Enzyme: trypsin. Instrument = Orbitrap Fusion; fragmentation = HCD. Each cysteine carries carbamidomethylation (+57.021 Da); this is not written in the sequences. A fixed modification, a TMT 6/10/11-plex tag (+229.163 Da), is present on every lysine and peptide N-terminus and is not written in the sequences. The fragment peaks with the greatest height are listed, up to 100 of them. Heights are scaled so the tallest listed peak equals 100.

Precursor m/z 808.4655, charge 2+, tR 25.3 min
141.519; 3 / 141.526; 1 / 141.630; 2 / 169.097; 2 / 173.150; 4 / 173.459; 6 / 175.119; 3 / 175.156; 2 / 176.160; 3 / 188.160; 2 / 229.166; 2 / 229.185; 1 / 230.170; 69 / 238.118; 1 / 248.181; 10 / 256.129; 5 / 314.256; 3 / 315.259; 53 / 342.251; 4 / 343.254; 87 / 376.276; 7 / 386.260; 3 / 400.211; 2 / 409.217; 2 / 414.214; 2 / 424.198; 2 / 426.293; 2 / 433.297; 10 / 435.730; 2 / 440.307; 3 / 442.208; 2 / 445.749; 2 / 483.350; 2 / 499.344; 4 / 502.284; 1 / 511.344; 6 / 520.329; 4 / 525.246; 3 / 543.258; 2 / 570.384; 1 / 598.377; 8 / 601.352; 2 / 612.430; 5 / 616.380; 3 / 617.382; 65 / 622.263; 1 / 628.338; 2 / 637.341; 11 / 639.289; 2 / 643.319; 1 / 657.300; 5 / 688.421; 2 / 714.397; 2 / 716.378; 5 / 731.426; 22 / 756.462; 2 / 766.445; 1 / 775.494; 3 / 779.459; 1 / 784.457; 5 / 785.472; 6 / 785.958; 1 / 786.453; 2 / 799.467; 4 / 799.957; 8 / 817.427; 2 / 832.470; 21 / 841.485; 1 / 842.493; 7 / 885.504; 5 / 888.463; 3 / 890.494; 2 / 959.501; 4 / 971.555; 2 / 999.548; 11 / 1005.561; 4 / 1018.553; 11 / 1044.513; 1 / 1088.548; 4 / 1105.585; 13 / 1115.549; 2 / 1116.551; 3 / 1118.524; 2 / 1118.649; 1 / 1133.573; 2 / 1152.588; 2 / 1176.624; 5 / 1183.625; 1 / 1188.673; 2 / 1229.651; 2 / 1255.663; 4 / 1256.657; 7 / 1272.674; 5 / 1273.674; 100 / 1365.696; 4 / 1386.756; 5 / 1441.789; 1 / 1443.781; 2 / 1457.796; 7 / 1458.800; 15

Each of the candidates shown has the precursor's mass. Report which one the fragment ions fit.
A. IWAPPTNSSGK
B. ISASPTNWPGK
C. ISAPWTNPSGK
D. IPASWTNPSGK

D, which is IPASWTNPSGK.

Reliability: 99%
Labelled peaks:
* 1273.674 = y10
* 343.254 = b1
* 230.170 = intact tag
* 617.382 = y4
* 315.259 = a1
* 731.426 = y5
* 832.470 = y6
* 1105.585 = y8
* 637.341 = y10++
* 999.548 = b7
* 1018.553 = y7
* 433.297 = y2
* 799.957 = prec-NH3++
* 598.377 = b4
* 1256.657 = y10-NH3
* 376.276 = y1
* 511.344 = b3
* 885.504 = b6
* 1176.624 = y9
* 256.129 = int. PAS
* 784.457 = b5
* 657.300 = int. PASWTN
* 1255.663 = y10-H2O
* 799.467 = prec-H2O++
* 520.329 = y3
* 1088.548 = y8-NH3
* 440.307 = b2
* 628.338 = y10-H2O++
* 442.208 = int. PASW
* 714.397 = y5-NH3
* 756.462 = a5
* 543.258 = int. PASWT
* 483.350 = a3
* 169.097 = int. PA
* 971.555 = a7
* 570.384 = a4
* 238.118 = int. PAS-H2O
* 766.445 = b5-H2O
* 1183.625 = b9